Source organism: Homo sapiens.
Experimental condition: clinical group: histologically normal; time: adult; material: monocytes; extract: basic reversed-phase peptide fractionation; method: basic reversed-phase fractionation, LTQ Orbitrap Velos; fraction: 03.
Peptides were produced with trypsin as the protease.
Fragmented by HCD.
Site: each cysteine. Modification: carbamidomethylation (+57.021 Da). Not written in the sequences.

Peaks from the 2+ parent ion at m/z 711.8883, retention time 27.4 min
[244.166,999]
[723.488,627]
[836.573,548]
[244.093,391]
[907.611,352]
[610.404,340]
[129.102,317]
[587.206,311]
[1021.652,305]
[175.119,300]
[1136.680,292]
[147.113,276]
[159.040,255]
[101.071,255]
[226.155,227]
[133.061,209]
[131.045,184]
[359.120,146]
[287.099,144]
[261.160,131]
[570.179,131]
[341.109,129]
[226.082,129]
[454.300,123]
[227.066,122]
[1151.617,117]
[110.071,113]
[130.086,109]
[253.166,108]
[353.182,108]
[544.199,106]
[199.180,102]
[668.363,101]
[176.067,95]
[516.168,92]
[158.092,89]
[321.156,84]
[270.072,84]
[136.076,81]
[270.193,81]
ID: [Carbamyl]-DQDNAIIRPLPK - near certain, 99%
PTMs: carbamylation on the N-terminus
Molecular formula: C61H103N19O20
Matched intensity: 74%
Bonds covered: 10 of 11
Taxon: Homo sapiens
Precursor neutral mass: 1421.762 Da
Stretches of unproven order: P9-L10
Assignments: 244.166 y(2), 723.488 y(6), 836.573 y(7), 244.093 internal QD, 907.611 y(8), 610.404 y(5), 129.102 y(1)-H2O, 587.206 b(5), 1021.652 y(9), 1136.680 y(10), 147.113 y(1), 159.040 b(1), 101.071 imm. Q, 226.155 y(2)-H2O, 131.045 a(1), 287.099 b(2), 570.179 b(5)-NH3, 454.300 y(4), 130.086 y(1)-NH3, 516.168 b(4), 270.072 b(2)-NH3, 270.193 internal IR